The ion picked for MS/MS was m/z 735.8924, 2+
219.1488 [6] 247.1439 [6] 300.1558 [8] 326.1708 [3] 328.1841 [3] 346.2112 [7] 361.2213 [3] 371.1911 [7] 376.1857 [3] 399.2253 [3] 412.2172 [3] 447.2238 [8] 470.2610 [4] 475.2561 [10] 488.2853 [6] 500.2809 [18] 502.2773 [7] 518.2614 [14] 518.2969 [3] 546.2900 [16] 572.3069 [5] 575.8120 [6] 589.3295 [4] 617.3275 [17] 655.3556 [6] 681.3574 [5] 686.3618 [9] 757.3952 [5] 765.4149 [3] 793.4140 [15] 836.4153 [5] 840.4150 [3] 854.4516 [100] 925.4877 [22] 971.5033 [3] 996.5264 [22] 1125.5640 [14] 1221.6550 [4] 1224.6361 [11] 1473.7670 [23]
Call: FVVEAAPAWPVER - 99%
Mods: none
Chemical formula: C70H103N17O18
Calculated mass: 1469.7667 Da
Precursor error: +2.4 ppm
Intensity explained: 71%
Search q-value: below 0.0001
Source protein: Ribonuclease, CafA family (CCNA_02426, A0A0H3C9R2)
Residues: 335-347
Neutral mass: 1469.770 Da
Fragment ions: a2 219.1488 | b2 247.1439 | internal VEA 300.1558 | internal PVE 326.1708 | internal VVE 328.1841 | b3 346.2112 | internal VEAA 371.1911 | internal VVEA 399.2253 | b4 475.2561 | y4 500.2809 | a5 518.2969 | b5 546.2900 | a6 589.3295 | b6 617.3275 | y5 686.3618 | y6 757.3952 | y7 854.4516 | y8 925.4877 | b9 971.5033 | y9 996.5264 | y10 1125.5640 | y11 1224.6361

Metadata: The specimen is from Caulobacter vibrioides NA1000. Recorded for this sample: strain: NA1000; material: whole cells. Digest: trypsin. The instrument used was timsTOF Pro.